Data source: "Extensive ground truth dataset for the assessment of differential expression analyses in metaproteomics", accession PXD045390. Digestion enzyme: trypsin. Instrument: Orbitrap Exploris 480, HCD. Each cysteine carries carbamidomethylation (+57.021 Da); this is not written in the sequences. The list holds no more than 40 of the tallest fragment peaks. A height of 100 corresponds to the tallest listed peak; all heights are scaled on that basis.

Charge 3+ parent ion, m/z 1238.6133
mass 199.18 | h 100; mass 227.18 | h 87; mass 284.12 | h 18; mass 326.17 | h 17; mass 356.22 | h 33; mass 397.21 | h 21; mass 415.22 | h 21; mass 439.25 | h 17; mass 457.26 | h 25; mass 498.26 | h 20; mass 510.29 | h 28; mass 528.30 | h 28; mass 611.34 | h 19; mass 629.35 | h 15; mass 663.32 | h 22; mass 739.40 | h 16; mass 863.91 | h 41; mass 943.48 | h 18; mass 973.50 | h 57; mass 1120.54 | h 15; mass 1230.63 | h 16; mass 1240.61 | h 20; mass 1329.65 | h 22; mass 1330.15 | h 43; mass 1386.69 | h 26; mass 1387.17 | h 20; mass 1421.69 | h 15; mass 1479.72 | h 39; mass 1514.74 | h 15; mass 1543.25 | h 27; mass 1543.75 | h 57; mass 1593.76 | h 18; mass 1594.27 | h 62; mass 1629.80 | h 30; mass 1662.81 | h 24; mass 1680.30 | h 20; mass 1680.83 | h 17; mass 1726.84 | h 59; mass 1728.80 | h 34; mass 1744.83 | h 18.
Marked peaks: y9 at 973.50 | y10 at 1120.54 | y16 at 1726.84 | y16(2+) at 863.91 | y24(2+) at 1329.65 | y26(2+) at 1421.69 | y28(2+) at 1514.74 | y29(2+) at 1543.25 | y30(2+) at 1593.76 | b2 at 227.18 | b3 at 356.22 | b4 at 457.26 | b5 at 528.30 | b6 at 629.35 | b10 at 943.48 | y16-CH4SO at 1662.81 | b4-H2O at 439.25 | b5-H2O at 510.29 | b6-H2O at 611.34 | b8-H2O at 739.40 | a2 at 199.18 | int. IETA at 415.22 | y24(2+) isotope at 1330.15 | y29(2+) isotope at 1543.75 | y30(2+) isotope at 1594.27
Proposed peptides:
1) IIETATGADALTFDDVLLQPGHSEVM[Oxidation]PGQTNISTR - 0.90
Modified residues: oxidation on M26
Mass error: -2.0 ppm
Explained intensity: 72%
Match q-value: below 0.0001
Residues the ladder does not order: A8-D9, T12-Q19, P20-V25, P27-R35